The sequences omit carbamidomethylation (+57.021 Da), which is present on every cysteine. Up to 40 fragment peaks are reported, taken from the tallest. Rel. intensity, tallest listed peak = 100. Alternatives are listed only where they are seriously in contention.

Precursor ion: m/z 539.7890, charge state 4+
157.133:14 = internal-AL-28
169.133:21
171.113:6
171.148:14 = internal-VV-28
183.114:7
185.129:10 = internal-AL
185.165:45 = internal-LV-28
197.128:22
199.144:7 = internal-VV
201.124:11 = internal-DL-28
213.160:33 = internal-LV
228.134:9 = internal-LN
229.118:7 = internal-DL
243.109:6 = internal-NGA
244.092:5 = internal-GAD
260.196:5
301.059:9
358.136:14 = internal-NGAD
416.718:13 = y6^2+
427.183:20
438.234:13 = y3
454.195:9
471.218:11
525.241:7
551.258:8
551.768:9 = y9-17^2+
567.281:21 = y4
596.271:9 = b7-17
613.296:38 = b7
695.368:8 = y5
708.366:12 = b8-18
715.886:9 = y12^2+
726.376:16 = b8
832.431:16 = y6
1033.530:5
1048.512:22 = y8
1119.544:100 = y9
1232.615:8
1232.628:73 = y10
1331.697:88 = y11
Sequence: AALNGADLVVLATDHKEYQK
Confidence in the match: very strong, 99%
Mods: none
Monoisotopic mass: 2155.1273 Da
Error: -0.2 ppm
Explained intensity: 82%
Protein match: UDP-N-acetyl-D-mannosamine dehydrogenase (NVIE_027330, A0A060HPE7)
Position in protein: 400-419
Species: Nitrososphaera viennensis
Measured neutral mass: 2155.127 Da

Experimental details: The sample analysed here came from Nitrososphaera viennensis EN76. Experimental condition: strain: EN76; material: cells; treatment: copper limitation (TETA chelator); time: 13 days; extract: TRIzol protein extract. Digestion protease: trypsin. Run on Q Exactive Plus. The software merged each recognised isotope cluster into one peak at charge 1.